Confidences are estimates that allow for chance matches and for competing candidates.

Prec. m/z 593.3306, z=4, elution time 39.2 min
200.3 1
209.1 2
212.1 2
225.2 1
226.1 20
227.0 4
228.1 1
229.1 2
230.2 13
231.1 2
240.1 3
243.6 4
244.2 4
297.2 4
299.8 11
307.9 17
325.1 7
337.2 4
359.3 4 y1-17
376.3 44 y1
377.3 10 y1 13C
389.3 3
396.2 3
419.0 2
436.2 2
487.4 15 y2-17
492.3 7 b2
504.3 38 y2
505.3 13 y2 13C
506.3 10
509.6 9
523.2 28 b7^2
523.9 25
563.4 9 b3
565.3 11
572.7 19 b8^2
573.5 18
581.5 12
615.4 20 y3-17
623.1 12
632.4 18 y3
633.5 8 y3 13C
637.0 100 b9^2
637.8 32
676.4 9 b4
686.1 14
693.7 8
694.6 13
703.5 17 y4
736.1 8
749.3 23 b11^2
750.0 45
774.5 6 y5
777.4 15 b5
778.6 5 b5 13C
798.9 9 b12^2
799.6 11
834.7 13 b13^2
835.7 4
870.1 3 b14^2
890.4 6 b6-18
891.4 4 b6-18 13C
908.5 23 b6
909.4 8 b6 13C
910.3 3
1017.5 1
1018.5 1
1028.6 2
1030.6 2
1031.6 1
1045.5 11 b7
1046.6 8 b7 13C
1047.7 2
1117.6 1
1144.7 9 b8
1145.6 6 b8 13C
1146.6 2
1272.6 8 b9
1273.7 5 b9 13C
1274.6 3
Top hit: (+229.16)-FDALTMHVQPQVAAQQK(+229.16), 0.99
Chemical formula: C100[13C]8H174N26[15N]2O29S; Error: +0.1 ppm; Matched intensity: 59%; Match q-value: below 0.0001; Taxon: Mus musculus; Measured neutral mass: 2369.293 Da; Stretches of unproven order: F1-D2, P10-Q11

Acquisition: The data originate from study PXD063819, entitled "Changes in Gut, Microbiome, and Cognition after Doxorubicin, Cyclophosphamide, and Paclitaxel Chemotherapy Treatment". The sample comes from Mus musculus. Cleaved with trypsin. Note that the instrument was Orbitrap Eclipse. Fragments were measured at unit resolution, so match them within 0.5 m/z.